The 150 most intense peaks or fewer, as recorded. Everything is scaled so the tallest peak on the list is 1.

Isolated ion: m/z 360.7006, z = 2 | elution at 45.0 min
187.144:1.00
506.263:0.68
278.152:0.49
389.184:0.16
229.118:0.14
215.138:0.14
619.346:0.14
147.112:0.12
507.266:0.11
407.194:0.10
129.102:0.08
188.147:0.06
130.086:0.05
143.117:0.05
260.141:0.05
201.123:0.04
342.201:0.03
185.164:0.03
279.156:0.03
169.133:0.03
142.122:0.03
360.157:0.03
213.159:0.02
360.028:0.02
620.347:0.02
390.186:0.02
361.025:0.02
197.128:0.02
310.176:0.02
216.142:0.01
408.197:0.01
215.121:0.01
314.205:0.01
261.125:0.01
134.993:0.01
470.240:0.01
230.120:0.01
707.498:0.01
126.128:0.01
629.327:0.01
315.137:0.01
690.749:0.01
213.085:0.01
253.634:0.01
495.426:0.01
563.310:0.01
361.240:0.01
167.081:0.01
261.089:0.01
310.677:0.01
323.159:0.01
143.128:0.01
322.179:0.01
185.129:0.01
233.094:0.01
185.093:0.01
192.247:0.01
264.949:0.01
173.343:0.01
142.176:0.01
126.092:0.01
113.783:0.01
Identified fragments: 129.102 -> y1-H2O; 130.086 -> y1-NH3; 147.112 -> y1; 185.164 -> int. LV-CO; 187.144 -> a2; 188.147 -> a2 13C; 197.128 -> b2-H2O; 201.123 -> int. VE-CO; 213.159 -> int. LV; 215.138 -> b2; 216.142 -> b2 13C; 229.118 -> int. VE; 230.120 -> int. VE 13C; 233.094 -> int. EM-CO; 253.634 -> y4++; 260.141 -> y2-H2O; 261.089 -> int. EM; 261.125 -> y2-NH3; 278.152 -> y2; 279.156 -> y2 13C; 310.176 -> y5++; 310.677 -> y5++ 13C; 314.205 -> b3; 342.201 -> int. LVE; 360.157 -> int. VEM; 389.184 -> y3-H2O; 390.186 -> y3-H2O 13C; 407.194 -> y3; 408.197 -> y3 13C; 506.263 -> y4; 507.266 -> y4 13C; 619.346 -> y5; 620.347 -> y5 13C
Match: TLVEMK
Probability: 0.99
Modifications: none | Elemental formula: C31H57N7O10S | Calculated mass: 719.3888 Da | Precursor error: -2.9 ppm | Species: Homo sapiens | Measured neutral mass: 719.387 Da | Order taken from the database: none

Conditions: Sampled organism(s): Homo sapiens. Proteins were cut into peptides with trypsin. Fragmentation | HCD.